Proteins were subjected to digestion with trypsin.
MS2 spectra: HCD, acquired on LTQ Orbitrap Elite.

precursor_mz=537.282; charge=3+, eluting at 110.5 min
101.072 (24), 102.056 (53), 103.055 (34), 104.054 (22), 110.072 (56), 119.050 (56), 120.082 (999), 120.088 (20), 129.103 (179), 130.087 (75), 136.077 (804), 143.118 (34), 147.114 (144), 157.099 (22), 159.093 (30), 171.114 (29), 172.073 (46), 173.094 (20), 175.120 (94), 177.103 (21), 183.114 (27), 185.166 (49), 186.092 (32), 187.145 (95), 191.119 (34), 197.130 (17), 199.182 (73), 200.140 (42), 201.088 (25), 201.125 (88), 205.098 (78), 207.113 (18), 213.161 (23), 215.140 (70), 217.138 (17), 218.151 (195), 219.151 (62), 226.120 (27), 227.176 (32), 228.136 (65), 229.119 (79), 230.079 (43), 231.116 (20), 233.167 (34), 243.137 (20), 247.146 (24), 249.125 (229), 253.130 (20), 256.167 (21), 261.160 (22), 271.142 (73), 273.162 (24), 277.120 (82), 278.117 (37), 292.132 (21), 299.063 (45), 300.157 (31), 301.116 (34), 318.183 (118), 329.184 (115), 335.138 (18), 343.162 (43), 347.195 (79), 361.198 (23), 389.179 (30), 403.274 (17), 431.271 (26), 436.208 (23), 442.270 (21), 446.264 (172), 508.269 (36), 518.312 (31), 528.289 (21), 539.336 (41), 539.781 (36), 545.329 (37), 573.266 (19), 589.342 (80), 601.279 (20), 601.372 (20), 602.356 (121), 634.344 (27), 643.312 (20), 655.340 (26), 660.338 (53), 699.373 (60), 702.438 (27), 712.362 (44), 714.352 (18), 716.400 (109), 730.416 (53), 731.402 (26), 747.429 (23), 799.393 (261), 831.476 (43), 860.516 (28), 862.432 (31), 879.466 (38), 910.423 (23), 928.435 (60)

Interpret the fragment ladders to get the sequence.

The precursor's neutral mass is 1608.824 Da, given m/z 537.282 and charge 3+.

y ladder (C-terminus first), start = water + proton (19.018):
y1 147.114: +128.096 = K
y2 218.151: +71.037 = A
y3 347.195: +129.044 = E
y4 446.264: +99.069 = V
y5 545.329: +99.065 = V
y6 602.356: +57.027 = G
y7 716.400: +114.044 = N
y8 879.466: +163.066 = Y
End of the y ladder to MH+: 730.37 = an unread stretch

Series: b; read from: N-terminus; start: a proton (1.007):
b2 205.098: +204.091 = a gap (could be F + G, in either order)
b3 318.183: +113.085 = L/I
b4 431.271: +113.088 = L/I
b6 660.338: +229.067 = a gap (could be D + N, in either order)

The complement of y 879.466 lies 71.03 from b 660.338: A

The steps fix <gap 204.091>LL<gap 229.067>AYNGVVEAK, where a mass stands for residues that they leave open. L = Leu or Ile.

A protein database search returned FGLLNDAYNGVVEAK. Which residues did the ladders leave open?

FG weighs 204.090, for the gap of 204.091.
ND weighs 229.070, for the gap of 229.067.
The whole peptide comes to 1608.815 Da, against 1608.824 measured.

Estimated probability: 99%
Peak labels: Imm-E 102.056, Imm-F 120.082, y1-H2O 129.103, y1-NH3 130.087, Imm-Y 136.077, internal GL-CO 143.118, y1 147.114, internal GV 157.099, internal GL 171.114, internal NG 172.073, internal EA-CO 173.094, a2 177.103, internal LL-CO 199.182, y2-H2O 200.140, internal EA 201.088, y2-NH3 201.125, b2 205.098, y2 218.151, internal LL 227.176, internal LN 228.136, internal VE 229.119, internal ND 230.079, internal GVV 256.167, internal NGV 271.142, internal YN 278.117, internal VEA 300.157, internal NDA 301.116, b3 318.183, y3-H2O 329.184, internal YNG 335.138, internal LND 343.162, y3 347.195, a4 403.274, b4 431.271, y4 446.264, b5-NH3 528.289, y5 545.329, y6 602.356, b6-NH3 643.312, b6 660.338, y7-NH3 699.373, b7-NH3 714.352, y7 716.400, y8-NH3 862.432, y8 879.466
Looks chimeric with: FESGFFWR, charge 2, m/z 538.26; its peaks: y1 175.120, b2 277.120, y2 361.198, y3 508.269, y4 655.340, y5 712.362, y6 799.393, y7 928.435